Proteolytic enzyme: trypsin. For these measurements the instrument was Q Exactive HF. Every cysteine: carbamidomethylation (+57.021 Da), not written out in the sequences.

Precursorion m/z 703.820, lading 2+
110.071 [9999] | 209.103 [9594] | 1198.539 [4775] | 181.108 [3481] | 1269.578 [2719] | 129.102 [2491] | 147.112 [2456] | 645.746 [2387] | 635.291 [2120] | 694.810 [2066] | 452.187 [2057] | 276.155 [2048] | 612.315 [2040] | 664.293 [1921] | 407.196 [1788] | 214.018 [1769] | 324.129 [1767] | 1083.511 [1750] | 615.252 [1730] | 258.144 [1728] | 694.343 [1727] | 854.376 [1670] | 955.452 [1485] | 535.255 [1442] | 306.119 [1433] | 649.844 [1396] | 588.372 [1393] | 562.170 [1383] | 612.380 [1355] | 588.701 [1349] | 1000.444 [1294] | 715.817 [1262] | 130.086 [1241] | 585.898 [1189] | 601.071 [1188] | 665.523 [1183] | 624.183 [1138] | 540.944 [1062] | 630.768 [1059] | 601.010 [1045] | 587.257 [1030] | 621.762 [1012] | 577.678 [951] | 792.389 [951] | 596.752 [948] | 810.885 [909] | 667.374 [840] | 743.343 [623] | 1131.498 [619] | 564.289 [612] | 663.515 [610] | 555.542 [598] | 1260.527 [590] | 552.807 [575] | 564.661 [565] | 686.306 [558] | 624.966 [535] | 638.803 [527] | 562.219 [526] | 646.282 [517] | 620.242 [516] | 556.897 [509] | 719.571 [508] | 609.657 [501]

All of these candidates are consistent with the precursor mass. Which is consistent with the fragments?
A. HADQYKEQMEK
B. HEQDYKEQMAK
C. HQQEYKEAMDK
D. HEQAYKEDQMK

A, namely HADQYKEQMEK. How many b and y ions does each candidate match? 19 for A, 5 for B, 5 for C and 5 for D.

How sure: firm, 99%
Fragment matches:
- imm H, 110.071
- b2, 209.103
- y9, 1198.539
- a2, 181.108
- y10, 1269.578
- y1-H2O, 129.102
- y1, 147.112
- y10(2+), 635.291
- parent-H2O(2+), 694.810
- b4, 452.187
- y2, 276.155
- y5, 664.293
- y3, 407.196
- b3, 324.129
- y8, 1083.511
- b5, 615.252
- y2-H2O, 258.144
- b7-H2O, 854.376
- y7, 955.452
- y4, 535.255
- b3-H2O, 306.119
- b8, 1000.444
- y1-NH3, 130.086
- b10(2+), 630.768
- a5, 587.257
- b10-H2O(2+), 621.762
- y6, 792.389
- b6, 743.343
- b10, 1260.527
- y5-H2O, 646.282